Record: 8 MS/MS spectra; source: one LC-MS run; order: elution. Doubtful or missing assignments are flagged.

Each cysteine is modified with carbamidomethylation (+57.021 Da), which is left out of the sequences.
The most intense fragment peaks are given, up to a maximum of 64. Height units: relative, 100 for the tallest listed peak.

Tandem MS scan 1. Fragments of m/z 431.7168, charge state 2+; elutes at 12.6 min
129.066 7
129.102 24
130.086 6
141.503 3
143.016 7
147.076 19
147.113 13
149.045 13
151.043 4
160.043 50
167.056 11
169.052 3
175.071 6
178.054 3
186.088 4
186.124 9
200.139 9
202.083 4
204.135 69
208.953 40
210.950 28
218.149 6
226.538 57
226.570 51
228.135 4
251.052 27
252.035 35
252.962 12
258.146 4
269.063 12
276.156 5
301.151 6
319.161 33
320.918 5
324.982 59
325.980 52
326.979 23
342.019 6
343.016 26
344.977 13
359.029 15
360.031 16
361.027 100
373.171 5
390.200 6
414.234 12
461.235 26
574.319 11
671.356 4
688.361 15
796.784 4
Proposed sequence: SSNIANEK (90%)
Precursor error: -0.2 ppm; Protein match: Uncharacterized protein (Ferpe_1924, H9UEN0)
Ion assignments: 147.113 y1, 276.156 y2, 390.200 y3, 461.235 y4, 574.319 y5, 688.361 y6, 175.071 b2, 129.102 y1-H2O, 130.086 y1-NH3, 258.146 y2-H2O, 373.171 y3-NH3, 147.076 a2

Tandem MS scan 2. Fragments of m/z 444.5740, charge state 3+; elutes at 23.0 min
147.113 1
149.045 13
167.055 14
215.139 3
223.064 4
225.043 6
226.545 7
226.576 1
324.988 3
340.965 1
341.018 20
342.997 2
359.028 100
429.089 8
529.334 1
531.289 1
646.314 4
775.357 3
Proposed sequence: NRFGQAESPVVK (90%)
Precursor error: +0.6 ppm; Protein match: Fibronectin type-III domain-containing protein (Ferpe_1845, H9UEF3)
Ion assignments: 147.113 y1, 529.334 y5, 531.289 y10++

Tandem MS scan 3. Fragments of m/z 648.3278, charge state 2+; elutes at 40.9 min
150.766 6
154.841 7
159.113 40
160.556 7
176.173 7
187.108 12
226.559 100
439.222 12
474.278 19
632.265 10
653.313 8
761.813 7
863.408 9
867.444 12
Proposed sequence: SVNQTLDVYEK (90%)
Precursor error: +0.4 ppm; Protein match: Phosphomannomutase (Ferpe_0261, H9UA64)
Ion assignments: 439.222 y3, 653.313 y5, 867.444 y7, 187.108 b2, 159.113 a2

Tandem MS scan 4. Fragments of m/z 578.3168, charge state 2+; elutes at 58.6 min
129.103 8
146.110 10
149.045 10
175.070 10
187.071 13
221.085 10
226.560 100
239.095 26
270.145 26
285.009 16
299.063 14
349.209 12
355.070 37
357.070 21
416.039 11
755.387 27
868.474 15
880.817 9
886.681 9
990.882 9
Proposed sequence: SSLLSATFTTK (90%)
Precursor error: +0.6 ppm; Protein match: Fibronectin type III domain-containing protein (Ferpe_0089, H9U9Q8)
Ion assignments: 349.209 y3, 755.387 y7, 868.474 y8, 175.070 b2, 129.103 y1-H2O, 270.145 b3-H2O

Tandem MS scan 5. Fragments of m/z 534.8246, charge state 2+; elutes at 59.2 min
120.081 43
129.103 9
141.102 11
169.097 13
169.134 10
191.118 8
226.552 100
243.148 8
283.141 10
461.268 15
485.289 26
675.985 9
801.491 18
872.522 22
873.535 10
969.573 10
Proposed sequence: VPANLLSNLK (90%)
Precursor error: +0.7 ppm; Protein match: DUF3352 domain-containing protein (Ferpe_0978, H9UC45)
Ion assignments: 461.268 y4, 801.491 y7, 872.522 y8, 969.573 y9, 485.289 y9++, 129.103 y1-H2O, 169.134 a2, 283.141 internal PAN

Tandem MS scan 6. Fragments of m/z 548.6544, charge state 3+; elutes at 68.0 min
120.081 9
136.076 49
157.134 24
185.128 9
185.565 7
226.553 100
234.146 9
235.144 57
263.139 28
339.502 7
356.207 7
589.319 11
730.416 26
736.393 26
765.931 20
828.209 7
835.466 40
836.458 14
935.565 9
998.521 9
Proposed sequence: LAGPDRVILLNTFSK (90%)
Precursor error: +0.4 ppm; Protein match: Transcriptional regulator with HTH domain and aminotransferase domain (Ferpe_0343, H9UAE1)
Ion assignments: 234.146 y2, 730.416 y13++, 765.931 y14++, 185.128 b2, 935.565 b9, 157.134 a2, 120.081 Imm-F

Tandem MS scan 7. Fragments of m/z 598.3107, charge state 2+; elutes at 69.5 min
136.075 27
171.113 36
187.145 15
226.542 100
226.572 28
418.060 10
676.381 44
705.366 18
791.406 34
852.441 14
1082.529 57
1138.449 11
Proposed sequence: IGAYDGIMSLR (90%)
Precursor error: +0.1 ppm; Protein match: Periplasmic component of amino acid ABC-type transporter/signal transduction system (Ferpe_1931, H9UEN7)
Ion assignments: 676.381 y6, 791.406 y7, 1082.529 y10, 171.113 b2, 136.075 Imm-Y

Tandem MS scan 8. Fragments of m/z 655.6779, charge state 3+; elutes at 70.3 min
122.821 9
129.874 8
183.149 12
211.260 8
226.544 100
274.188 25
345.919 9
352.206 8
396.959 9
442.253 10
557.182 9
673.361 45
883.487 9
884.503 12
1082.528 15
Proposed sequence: LDVSAHPFTNPIGLNDVR (60%)
Ion assignments: 274.188 y2, 673.361 y6, 883.487 y8, 442.253 y8++, 1082.528 b10

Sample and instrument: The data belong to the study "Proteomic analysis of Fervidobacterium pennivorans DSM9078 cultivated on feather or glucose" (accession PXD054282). The sample originates from Fervidobacterium pennivorans DSM 9078. The sample: strain: DSM 9078; genome: CP003260. Enzyme used for proteolysis: trypsin. Run on Orbitrap Exploris 480.